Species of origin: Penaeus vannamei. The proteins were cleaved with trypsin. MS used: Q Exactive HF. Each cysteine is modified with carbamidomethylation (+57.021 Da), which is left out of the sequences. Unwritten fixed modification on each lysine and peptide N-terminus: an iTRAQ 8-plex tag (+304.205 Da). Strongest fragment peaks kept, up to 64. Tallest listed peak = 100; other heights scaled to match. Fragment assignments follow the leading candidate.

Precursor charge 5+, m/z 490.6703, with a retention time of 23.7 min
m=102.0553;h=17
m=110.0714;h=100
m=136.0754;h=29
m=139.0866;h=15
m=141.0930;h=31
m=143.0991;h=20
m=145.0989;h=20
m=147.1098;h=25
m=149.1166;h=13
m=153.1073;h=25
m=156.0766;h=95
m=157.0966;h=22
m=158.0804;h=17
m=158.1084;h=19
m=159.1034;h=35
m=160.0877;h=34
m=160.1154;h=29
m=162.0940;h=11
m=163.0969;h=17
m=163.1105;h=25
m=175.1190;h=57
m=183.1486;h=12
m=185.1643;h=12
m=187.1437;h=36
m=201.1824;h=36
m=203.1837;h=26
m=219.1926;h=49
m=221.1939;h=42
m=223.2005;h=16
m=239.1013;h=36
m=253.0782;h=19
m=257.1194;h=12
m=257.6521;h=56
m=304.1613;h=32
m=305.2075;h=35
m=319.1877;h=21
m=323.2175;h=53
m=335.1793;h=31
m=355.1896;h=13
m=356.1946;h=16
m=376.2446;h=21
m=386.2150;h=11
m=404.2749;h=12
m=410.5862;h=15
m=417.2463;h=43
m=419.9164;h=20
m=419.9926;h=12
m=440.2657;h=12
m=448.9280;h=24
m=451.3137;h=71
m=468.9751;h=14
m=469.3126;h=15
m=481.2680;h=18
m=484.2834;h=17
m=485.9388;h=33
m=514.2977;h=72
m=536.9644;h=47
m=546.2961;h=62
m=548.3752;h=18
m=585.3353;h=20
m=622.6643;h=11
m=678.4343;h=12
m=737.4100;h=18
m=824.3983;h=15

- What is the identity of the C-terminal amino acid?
  R (arginine).

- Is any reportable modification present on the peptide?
  The answer is no.

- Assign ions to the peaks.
  - immonium E, 102.06
- immonium H, 110.07
- immonium Y, 136.08
- y1, 175.12
- y4++, 257.65
- y2, 304.16
- y3, 417.25
- b7+++, 419.92
- b8+++, 448.93
- y4, 514.30
- b10+++, 546.30
- y5, 585.34
- b9++, 737.41

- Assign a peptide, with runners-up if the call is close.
  KASGPAHSEYVEAPLER (98%)

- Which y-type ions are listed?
  y1, y2, y3, y4 and y5.

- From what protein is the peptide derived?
  Alpha glucosidase (C7M84_014136, A0A423SUA5), residues 761 to 777.

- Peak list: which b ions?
  b7, b8, b9 and b10.

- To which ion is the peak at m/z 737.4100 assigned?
  That's b9++ at m/z 737.4100, in other words the first 9 residues (KASGPAHSE), charge 2+.